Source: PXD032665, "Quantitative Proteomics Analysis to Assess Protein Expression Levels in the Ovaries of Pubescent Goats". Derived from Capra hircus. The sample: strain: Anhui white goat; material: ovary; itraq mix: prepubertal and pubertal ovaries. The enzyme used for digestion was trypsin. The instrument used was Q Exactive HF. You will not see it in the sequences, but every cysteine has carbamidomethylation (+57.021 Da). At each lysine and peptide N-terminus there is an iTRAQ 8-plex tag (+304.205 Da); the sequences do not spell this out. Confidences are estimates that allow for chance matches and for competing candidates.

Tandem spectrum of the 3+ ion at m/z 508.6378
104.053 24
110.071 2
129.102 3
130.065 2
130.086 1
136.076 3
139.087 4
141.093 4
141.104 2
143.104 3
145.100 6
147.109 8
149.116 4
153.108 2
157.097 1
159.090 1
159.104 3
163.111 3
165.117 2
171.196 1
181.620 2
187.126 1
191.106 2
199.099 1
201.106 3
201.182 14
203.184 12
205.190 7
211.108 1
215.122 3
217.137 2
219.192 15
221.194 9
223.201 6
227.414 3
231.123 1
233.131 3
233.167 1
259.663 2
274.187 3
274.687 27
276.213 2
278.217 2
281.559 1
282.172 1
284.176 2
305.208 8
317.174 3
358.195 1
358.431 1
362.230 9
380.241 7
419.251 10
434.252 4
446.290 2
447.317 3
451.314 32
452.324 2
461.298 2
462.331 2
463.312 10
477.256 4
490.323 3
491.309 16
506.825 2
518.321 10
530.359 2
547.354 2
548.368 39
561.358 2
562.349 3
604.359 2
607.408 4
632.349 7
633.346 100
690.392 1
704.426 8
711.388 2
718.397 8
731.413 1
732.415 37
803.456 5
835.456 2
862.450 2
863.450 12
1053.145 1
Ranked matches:
1. GGVDVMLPK | 99%
Theoretical neutral mass: 1522.9003 Da | Precursor mass error: -5.7 ppm | Explained intensity: 56% | Cleavages seen: 8 of 8 | Measured neutral mass: 1522.892 Da | Stretches of unproven order: none
Ions assigned: 633.346: b4, 548.368: y2, 732.415: b5, 451.314: y1, 274.687: y2 2+, 104.053: imm M, 863.450: b6, 419.251: b2, 518.321: b3, 362.230: b1, 305.208: tag ion, 490.323: a3, 129.102: internal-GV-CO, 835.456: a6, 530.359: y2-H2O, 157.097: internal-GV